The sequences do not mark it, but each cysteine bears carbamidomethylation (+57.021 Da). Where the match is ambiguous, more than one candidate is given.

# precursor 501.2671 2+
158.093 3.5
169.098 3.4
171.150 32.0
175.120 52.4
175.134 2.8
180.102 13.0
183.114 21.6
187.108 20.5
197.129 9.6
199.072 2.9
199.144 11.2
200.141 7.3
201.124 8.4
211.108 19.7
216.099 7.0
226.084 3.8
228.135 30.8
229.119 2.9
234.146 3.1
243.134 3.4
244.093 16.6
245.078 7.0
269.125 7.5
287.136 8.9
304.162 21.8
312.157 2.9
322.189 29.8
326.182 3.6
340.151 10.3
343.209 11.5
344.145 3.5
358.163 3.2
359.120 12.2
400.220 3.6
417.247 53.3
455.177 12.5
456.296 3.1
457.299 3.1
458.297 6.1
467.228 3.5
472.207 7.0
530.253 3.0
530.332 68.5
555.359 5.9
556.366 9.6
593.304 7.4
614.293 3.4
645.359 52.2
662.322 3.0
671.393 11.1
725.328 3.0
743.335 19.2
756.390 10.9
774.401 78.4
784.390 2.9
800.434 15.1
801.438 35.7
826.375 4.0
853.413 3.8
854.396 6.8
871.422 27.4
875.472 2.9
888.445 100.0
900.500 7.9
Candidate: INEDIIER
P(correct): 99%
Modified residues: none
Calculated monoisotopic mass: 1000.5189 Da
Error: +0.7 ppm
Matched intensity: 65%
Backbone bonds with an ion: 7 of 7
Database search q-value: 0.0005
Protein: Uncharacterized protein (THAPSDRAFT_42545, B8CDN3)
Location: 343-350
Measured neutral mass: 1000.520 Da
Residues the ladder does not order: none
Marked peaks: 158.09 = y1-NH3 | 175.12 = y1 | 200.14 = a2 | 201.12 = internal DI-CO | 211.11 = b2-NH3 | 216.10 = internal NE-CO | 226.08 = internal NE-H2O | 228.14 = b2 | 229.12 = internal DI | 243.13 = internal IE | 244.09 = internal NE | 245.08 = internal ED | 287.14 = y2-NH3 | 304.16 = y2 | 340.15 = b3-NH3 | 358.16 = internal EDI | 359.12 = internal NED | 400.22 = y3-NH3 | 417.25 = y3 | 455.18 = b4-NH3 | 472.21 = b4 | 530.33 = y4 | 645.36 = y5 | 756.39 = y6-H2O | 774.40 = y6 | 871.42 = y7-NH3 | 888.45 = y7

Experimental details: The study asks how marine diatoms respond at the proteome level to scarce zinc and cobalt, and identifies two Zn/Co responsive proteins (ZCRP-A and ZCRP-B). In this dataset, Thalassiosira pseudonana cultures grown with added zinc (no cobalt) or with a range of added cobalt (no zinc) were analysed by label-free global proteomics. Sample conditions: organism: Thalassiosira pseudonana; strain: CCMP1335; material: whole cells; treatment: cobalt added (no zinc); time: log phase; medium: EDTA-buffered trace metal seawater medium. Peptides were produced with trypsin as the protease. Acquisition instrument: Q Exactive.